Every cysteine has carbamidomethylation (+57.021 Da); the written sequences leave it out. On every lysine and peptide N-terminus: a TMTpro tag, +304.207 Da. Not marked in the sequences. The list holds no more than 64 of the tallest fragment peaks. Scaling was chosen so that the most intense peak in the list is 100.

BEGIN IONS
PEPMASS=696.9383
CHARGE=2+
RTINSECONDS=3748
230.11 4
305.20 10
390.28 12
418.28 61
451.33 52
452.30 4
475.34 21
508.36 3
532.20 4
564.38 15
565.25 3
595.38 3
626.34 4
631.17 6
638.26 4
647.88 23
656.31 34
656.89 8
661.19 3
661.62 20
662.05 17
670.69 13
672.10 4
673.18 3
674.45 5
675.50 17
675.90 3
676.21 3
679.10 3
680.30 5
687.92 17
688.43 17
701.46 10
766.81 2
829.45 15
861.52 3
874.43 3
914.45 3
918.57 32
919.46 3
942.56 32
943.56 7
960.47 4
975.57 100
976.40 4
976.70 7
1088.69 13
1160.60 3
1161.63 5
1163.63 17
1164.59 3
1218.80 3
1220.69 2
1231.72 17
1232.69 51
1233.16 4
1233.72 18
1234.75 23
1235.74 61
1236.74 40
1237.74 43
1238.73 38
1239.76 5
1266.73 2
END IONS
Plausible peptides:
#1 LGPEQIK - 98%
PTMs: only the fixed ones
Formula: C51[13C]14H111N11[15N]4O17
Theoretical neutral mass: 1391.8633 Da
Backbone bonds with an ion: 5 of 6
Protein match: Penicillin amidase (KY5_3385c, A0A291QA90)
Residues: 224-230
Species: Streptomyces formicae
Residues the ladder does not order: P3-E4
Labelled peaks: 390.28 (a1), 418.28 (b1), 451.33 (y1), 452.30 (y1 isotope), 475.34 (b2), 564.38 (y2), 565.25 (y2 isotope), 674.45 (y3-H2O), 675.50 (y3-NH3), 687.92 (p-H2O²⁺), 701.46 (b4), 829.45 (b5), 918.57 (y5), 919.46 (y5 isotope), 942.56 (b6), 943.56 (b6 isotope), 975.57 (y6), 976.40 (y6 isotope)

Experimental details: Material from Streptomyces formicae was analysed. Sample details: material: whole-cell biomass; medium: SFM agar; time: 5 days growth. The protease used was trypsin. The instrument was Orbitrap Eclipse, and the fragmentation method was CID. Fragment masses are of low resolution, good to about 0.5 m/z.